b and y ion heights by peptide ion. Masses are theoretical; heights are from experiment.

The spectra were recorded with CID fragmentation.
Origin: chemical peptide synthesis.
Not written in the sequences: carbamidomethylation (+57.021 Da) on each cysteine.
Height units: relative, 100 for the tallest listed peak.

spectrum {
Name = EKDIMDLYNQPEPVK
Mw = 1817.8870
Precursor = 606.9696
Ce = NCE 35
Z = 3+
- 243.6316 2.0 b4^2+
- 258.1448 2.0 b2
- 285.1683 7.0 y5^2+
- 343.2340 18.0 y3
- 349.1976 2.0 y6^2+
- 406.2191 18.0 y7^2+
- 423.2073 3.0 b7^2+
- 472.2766 4.0 y4
- 486.2558 2.0 b4
- 487.7507 14.0 y8^2+
- 504.7390 13.0 b8^2+
- 544.2928 5.0 y9^2+
- 561.7604 12.0 b9^2+
- 569.3293 100.0 y5
- 617.2963 18.0 b5
- 625.7897 39.0 b10^2+
- 667.3265 7.0 y11^2+
- 697.3879 15.0 y6
- 723.8685 41.0 y12^2+
- 732.3232 8.0 b6
- 738.8374 20.0 b12^2+
- 781.3820 3.0 y13^2+
- 787.3638 2.0 b13^2+
- 811.4308 34.0 y7
- 836.8980 30.0 b14^2+
- 845.4073 14.0 b7
- 974.4942 7.0 y8
- 1008.4706 9.0 b8
- 1087.5782 1.0 y9
- 1122.5135 3.0 b9
- 1250.5721 3.0 b10
}

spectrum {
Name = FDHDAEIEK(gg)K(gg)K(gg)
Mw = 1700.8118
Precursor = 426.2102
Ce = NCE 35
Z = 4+
- 200.5844 5.0 b3^2+
- 249.1487 2.0 y3^3+
- 252.1505 6.0 y2^2+
- 258.0979 13.0 b4^2+
- 261.1557 35.0 y1
- 263.1026 5.0 b2
- 292.1629 4.0 y4^3+
- 293.6164 7.0 b5^2+
- 329.8576 28.0 y5^3+
- 358.1377 34.0 b6^2+
- 373.2194 31.0 y3^2+
- 396.5508 12.0 y7^3+
- 400.5158 100.0 b9^3+
- 414.6798 85.0 b7^2+
- 437.7407 42.0 y4^2+
- 479.2010 11.0 b8^2+
- 480.5794 9.0 y9^3+
- 481.2284 24.0 b10^3+
- 494.2827 85.0 y5^2+
- 503.2936 19.0 y2
- 515.1885 18.0 b4
- 518.9218 64.0 y10^3+
- 558.8040 14.0 y6^2+
- 586.2256 11.0 b5
- 594.3226 12.0 y7^2+
- 600.2700 11.0 b9^2+
- 651.8361 2.0 y8^2+
- 715.2682 47.0 b6
- 721.3389 4.0 b10^2+
- 745.4315 5.0 y3
- 828.3522 7.0 b7
- 874.4741 2.0 y4
- 957.3948 2.0 b8
}

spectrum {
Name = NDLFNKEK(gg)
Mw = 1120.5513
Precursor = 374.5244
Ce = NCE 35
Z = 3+
- 195.6028 2.0 y2^2+
- 230.0771 38.0 b2
- 259.6503 5.0 y3^2+
- 261.1557 39.0 y1
- 316.6718 25.0 y4^2+
- 343.1612 33.0 b3
- 366.6874 6.0 b6^2+
- 390.1983 82.0 y2
- 431.2087 9.0 b7^2+
- 446.7480 100.0 y6^2+
- 490.2296 4.0 b4
- 504.2614 82.0 y7^2+
- 518.2933 16.0 y3
- 604.2725 1.0 b5
- 632.3362 18.0 y4
- 779.4046 3.0 y5
}

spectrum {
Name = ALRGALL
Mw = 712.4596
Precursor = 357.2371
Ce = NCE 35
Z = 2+
- 132.1019 35.0 y1
- 185.1284 3.0 b2
- 245.1860 11.0 y2
- 291.6897 8.0 b6^2+
- 321.7185 3.0 y6^2+
- 341.2296 5.0 b3
- 373.2445 2.0 y4
- 469.2881 14.0 b5
- 529.3456 8.0 y5
- 582.3722 100.0 b6
}

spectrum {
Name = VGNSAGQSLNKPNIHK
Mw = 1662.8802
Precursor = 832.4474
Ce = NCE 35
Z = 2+
- 271.1401 2.2 b3
- 284.1717 12.4 y2
- 358.1721 2.2 b4
- 397.2558 4.5 y3
- 429.2092 3.4 b5
- 486.2307 2.2 b6
- 511.2987 4.5 y4
- 528.7753 1.1 b11^2+
- 608.3515 96.6 y5
- 614.2892 6.7 b7
- 618.3464 13.5 y11^2+
- 634.3231 2.2 b13^2+
- 653.8649 12.4 y12^2+
- 690.8651 4.5 b14^2+
- 697.3810 11.2 y13^2+
- 701.3213 3.4 b8
- 736.4464 38.2 y6
- 754.4024 19.1 y14^2+
- 759.3946 100.0 b15^2+
- 782.9131 15.7 y15^2+
- 814.4053 61.8 b9
- 850.4894 29.2 y7
- 928.4483 18.0 b10
- 963.5734 21.4 y8
- 1050.6055 55.1 y9
- 1056.5432 31.5 b11
- 1153.5961 2.2 b12
- 1178.6641 6.7 y10
- 1235.6855 39.3 y11
- 1267.6389 9.0 b13
- 1306.7227 11.2 y12
- 1380.7230 50.6 b14
- 1517.7819 5.6 b15
}

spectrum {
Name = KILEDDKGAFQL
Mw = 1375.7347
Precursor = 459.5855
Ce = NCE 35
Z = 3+
- 132.1019 3.0 y1
- 242.1863 1.0 b2
- 242.6601 8.0 b4^2+
- 355.2704 2.0 b3
- 389.7083 3.0 y7^2+
- 407.2289 3.0 y3
- 421.7346 3.0 b7^2+
- 450.2453 8.0 b8^2+
- 484.3130 2.0 b4
- 485.7638 11.0 b9^2+
- 559.2980 38.0 b10^2+
- 568.2852 14.0 y10^2+
- 599.3399 1.0 b5
- 623.3273 100.0 b11^2+
}